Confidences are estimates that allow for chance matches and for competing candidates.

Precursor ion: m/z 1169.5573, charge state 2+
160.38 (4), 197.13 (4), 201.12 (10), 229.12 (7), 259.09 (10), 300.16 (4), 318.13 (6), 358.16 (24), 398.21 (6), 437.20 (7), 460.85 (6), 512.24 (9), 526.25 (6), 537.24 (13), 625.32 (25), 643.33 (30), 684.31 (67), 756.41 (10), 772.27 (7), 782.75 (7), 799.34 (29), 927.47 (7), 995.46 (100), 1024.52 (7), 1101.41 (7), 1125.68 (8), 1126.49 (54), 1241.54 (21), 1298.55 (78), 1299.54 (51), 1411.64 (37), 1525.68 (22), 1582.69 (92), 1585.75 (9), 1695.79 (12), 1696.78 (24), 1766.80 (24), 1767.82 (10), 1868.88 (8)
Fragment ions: 537.24 = y4, 684.31 = y5 +F, 799.34 = y6 +D, 995.46 = y8 +PV, 1126.49 = y9 +M, 1241.54 = y10 +D, 1298.55 = y11 +G, 1411.64 = y12 +L, 1525.68 = y13 +N, 1582.69 = y14 +G, 1695.79 = y15 +L, 1766.80 = y16 +A, 229.12 = b2 +VE, 358.16 = b3 +E, 643.33 = b6 +LTA, 756.41 = b7 +L, 927.47 = b9 +GN, 625.32 = b6-H2O, 201.12 = a2, 197.13 = int(PV), 259.09 = int(EE), 1696.78 = y15 isotope
Proposed peptides:
  VEELTALGNLGDMPVDFC[+57.0215]TTR (confident, 99%)
Formula: C99H160N26O35S2; Precursor error: +0.8 ppm; Explained intensity: 81%; Source protein: Zinc finger protein 318 (ZNF318, Q5VUA4); Residues: 2008-2028; Organism: Homo sapiens; Order not fixed by the main ion series: V1-E2, L4-T5, P14-V15, C18-R21

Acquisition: The sample was obtained from Homo sapiens. Sample details: strain: K562; treatment: none (nuclear proteome); extract: nuclear extract, FASP digest; method: label-free, SAX fractionation; fraction: SAX pH 3. Proteins were digested with trypsin. Fragmented by HCD.